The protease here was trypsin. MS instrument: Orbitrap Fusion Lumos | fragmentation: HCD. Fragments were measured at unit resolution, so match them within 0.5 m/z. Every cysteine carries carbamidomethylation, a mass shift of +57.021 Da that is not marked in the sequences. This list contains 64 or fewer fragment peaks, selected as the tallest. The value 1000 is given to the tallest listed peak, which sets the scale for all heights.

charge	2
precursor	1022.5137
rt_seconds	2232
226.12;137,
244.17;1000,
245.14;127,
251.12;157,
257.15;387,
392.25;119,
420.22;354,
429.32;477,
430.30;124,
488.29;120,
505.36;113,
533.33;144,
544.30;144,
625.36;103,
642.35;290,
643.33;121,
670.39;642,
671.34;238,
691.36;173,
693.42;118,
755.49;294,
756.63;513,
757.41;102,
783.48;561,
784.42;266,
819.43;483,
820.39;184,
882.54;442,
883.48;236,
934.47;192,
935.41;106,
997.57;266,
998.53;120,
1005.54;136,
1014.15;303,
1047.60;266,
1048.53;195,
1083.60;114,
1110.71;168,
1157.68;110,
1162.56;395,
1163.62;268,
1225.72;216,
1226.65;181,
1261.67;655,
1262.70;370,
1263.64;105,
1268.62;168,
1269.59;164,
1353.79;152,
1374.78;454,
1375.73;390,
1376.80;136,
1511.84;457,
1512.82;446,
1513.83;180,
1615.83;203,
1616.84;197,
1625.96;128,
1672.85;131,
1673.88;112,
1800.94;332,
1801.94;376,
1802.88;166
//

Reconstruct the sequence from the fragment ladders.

With m/z 1022.5137 and charge 2+, the precursor has a neutral mass of 2043.013 Da.

y ladder from the C-terminus, baseline water + proton = 19.018:
y2 244.17: +225.15 = a mass that would fit K/Q + P
y4 429.32: +185.15 = a mass that would fit A + N, or G + K/Q
y5 544.30: +114.98 = D
y6 691.36: +147.06 = F
y(n) 819.43: +128.07 = a mass that would fit K/Q, or A + G
y(n) 934.47: +115.04 = D
y(n) 1047.60: +113.13 = L/I
y(n) 1162.56: +114.96 = D
y(n) 1261.67: +99.11 = V
y(n) 1374.78: +113.11 = L/I
y(n) 1511.84: +137.06 = H
Remainder from the last y ion to MH+: 532.18 = a stretch of undetermined residues

b series, reading in from the N-terminus, initial value a proton (1.007):
b(n) 257.15: +256.14 = maybe K/Q + K/Q
b(n) 420.22: +163.07 = Y
b(n) 533.33: +113.11 = L/I
b(n) 670.39: +137.06 = H
b(n) 783.48: +113.09 = L/I
b(n) 882.54: +99.06 = V
b(n) 997.57: +115.03 = D
b(n) 1110.71: +113.14 = L/I
b(n) 1225.72: +115.01 = D
b(n) 1353.79: +128.07 = a mass that would fit K/Q, or A + G
b(n) 1615.83: +262.04 = a mass that would fit D + F, or D + M(+15.99), or M + M, or V + Y
b(n) 1672.85: +57.02 = G
b(n) 1800.94: +128.09 = K/Q
Final b -> MH+ less water: 225.07 = a mass that would fit K/Q + P

Sequence with mass gaps: [256.14]YLHLVDLD[128.07]FDG(K/Q)[225.15]. L = Leu or Ile.

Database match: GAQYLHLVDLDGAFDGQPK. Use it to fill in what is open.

GAQ accounts for the 256.14 gap (calc. 256.117).
GA accounts for the 128.07 gap (calc. 128.059).
PK accounts for the 225.15 gap (calc. 225.148).
Calculated mass 2043.006 Da; observed 2043.013 Da.

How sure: 0.99
Marked peaks: y2 244.17, y12 1261.67, b6 670.39, b7 783.48, y14++ 756.63, y8 819.43, y4 429.32, y14 1511.84, y13 1374.78, y14 M+1 1512.82, b8 882.54, y11 1162.56, y13 M+1 1375.73, b3 257.15, b17 M+1 1801.94, y12 M+1 1262.70, b4 420.22, b17 1800.94, a7 755.49, a6 642.35, y11 M+1 1163.62, b7 M+1 784.42, b9 997.57, y10 1047.60, b6 M+1 671.34, b8 M+1 883.48, b11 1225.72, b15 1615.83, b15 M+1 1616.84, y10 M+1 1048.53, y9 934.47, y8 M+1 820.39, b11 M+1 1226.65, y6 691.36, b10 1110.71, b13 1353.79, y5 544.30, b5 533.33, y2-H2O 226.12, b16 1672.85, y4 M+1 430.30, b9 M+1 998.53, a4 392.25, a5 505.36, b16 M+1 1673.88, y9 M+1 935.41